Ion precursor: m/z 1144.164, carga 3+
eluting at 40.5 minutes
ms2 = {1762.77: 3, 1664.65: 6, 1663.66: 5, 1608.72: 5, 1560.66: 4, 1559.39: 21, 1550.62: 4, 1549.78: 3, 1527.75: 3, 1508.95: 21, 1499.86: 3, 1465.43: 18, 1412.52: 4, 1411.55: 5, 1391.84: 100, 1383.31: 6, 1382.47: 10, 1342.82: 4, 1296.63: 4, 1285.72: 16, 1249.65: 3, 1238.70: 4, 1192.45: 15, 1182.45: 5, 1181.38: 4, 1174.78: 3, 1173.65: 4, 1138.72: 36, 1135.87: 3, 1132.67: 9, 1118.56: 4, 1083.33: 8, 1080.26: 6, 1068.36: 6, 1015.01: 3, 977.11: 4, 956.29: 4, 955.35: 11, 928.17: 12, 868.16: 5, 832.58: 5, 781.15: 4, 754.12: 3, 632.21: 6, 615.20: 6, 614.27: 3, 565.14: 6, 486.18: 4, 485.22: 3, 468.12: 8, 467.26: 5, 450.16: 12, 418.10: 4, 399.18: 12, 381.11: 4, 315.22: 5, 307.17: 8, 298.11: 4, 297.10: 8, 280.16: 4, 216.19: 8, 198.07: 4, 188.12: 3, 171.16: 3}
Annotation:
307.17 → y2
565.14 → y4
781.15 → y6
868.16 → y7
955.35 → y8
1068.36 → y9
1181.38 → y10
1296.63 → y11
1411.55 → y12
1663.66 → y14
832.58 → y14(2+)
1762.77 → y15
1192.45 → y20(2+)
1342.82 → y23(2+)
928.17 → y24(3+)
216.19 → b2
315.22 → b3
418.10 → y3-H2O
1549.78 → y27-H2O(2+)
198.07 → b2-H2O
297.10 → b3-H2O
399.18 → b4-NH3
485.22 → b5-H2O
486.18 → b5-NH3
632.21 → b6-H2O
188.12 → a2
1382.47 → y24-H2O(2+) or y24-NH3(2+)
956.29 → y8+i
1412.52 → y12+i
1664.65 → y14+i
Possible sequences:
- QSVTSFPDADAFHHQVHDDDLLSSSEEEC[+57.0215]K [very strong]
Monoisotopic mass: 3429.4692 Da
Bond coverage: 16 of 29
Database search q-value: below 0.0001
Protein: Emerin (EMD, P50402)
Location: 119-148
Taxon: Homo sapiens
Observed mass: 3429.470 Da
Residues whose order the peaks leave open: Q1-S2, T4-F6, D8-D10, A11-Q15, H17-D18, S25-E26, C29-K30

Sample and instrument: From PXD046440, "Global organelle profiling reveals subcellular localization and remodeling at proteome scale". Species listed for the study: Homo sapiens and Human coronavirus OC43. Conditions of this sample: strain: HEK293; material: cells. The protein sample was treated with trypsin for digestion. Fragment spectra were generated by HCD and measured on Orbitrap Fusion Lumos. MS2 resolution: low (0.5 m/z tolerance).